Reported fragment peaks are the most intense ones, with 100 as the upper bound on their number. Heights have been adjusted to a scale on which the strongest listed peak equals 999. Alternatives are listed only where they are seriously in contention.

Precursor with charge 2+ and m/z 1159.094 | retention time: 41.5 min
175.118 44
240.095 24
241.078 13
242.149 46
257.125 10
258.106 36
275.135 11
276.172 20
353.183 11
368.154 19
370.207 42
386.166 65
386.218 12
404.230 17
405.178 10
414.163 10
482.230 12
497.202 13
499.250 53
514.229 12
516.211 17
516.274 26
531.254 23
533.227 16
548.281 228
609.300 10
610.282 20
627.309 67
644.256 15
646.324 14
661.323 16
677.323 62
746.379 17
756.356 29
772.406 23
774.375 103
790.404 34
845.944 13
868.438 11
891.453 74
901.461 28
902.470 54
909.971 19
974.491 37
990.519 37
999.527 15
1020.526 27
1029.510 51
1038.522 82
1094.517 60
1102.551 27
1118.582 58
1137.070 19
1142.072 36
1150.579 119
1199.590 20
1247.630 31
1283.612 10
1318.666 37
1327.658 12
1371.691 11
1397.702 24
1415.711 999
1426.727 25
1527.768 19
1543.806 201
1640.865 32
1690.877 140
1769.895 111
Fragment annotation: {"175.118": "y1 +R", "548.281": "y4 +PFE", "677.323": "y5 +E", "790.404": "y6 +L", "891.453": "y7 +T", "990.519": "y8 +V", "1118.582": "y9 +Q", "1247.630": "y10 +E", "1318.666": "y11 +A", "1415.711": "y12 +P", "1543.806": "y13 +K", "772.406": "y13^2+", "1690.877": "y14 +F", "845.944": "y14^2+", "909.971": "y15^2+ +Q", "974.491": "y16^2+ +E", "1038.522": "y17^2+ +Q", "1102.551": "y18^2+ +Q", "242.149": "b2 +LQ", "370.207": "b3 +Q", "499.250": "b4 +E", "627.309": "b5 +Q", "774.375": "b6 +F", "902.470": "b7 +K", "999.527": "b8 +P", "1199.590": "b10 +AE", "1327.658": "b11 +Q", "1426.727": "b12 +V", "1527.768": "b13 +T", "1640.865": "b14 +L", "1769.895": "b15 +E", "531.254": "y4-NH3", "1397.702": "y12-H2O", "901.461": "y15-NH3^2+", "1029.510": "y17-H2O^2+", "353.183": "b3-NH3", "609.300": "b5-H2O", "610.282": "b5-NH3", "756.356": "b6-H2O", "746.379": "a6", "1150.579": "p-NH3^2+", "240.095": "int(QE-H2O)", "257.125": "int(QQ)", "258.106": "int(QE)", "276.172": "int(FK)", "368.154": "int(QQE-H2O)", "386.166": "int(QQE)", "404.230": "int(QFK)", "405.178": "int(EQF)"}
Matches:
* LQQEQFKPAEQVTLEPFER (confident)
Modified residues: none; Formula: C104H161N27O33; Monoisotopic mass: 2316.1750 Da; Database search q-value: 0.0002; Observed mass: 2316.173 Da; Residues the ladder does not order: P16-E18

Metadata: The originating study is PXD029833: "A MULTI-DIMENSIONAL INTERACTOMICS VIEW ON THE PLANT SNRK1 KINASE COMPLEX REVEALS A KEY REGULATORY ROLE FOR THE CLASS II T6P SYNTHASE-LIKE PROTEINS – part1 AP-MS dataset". The sample derives from Arabidopsis thaliana. Proteolysis: trypsin.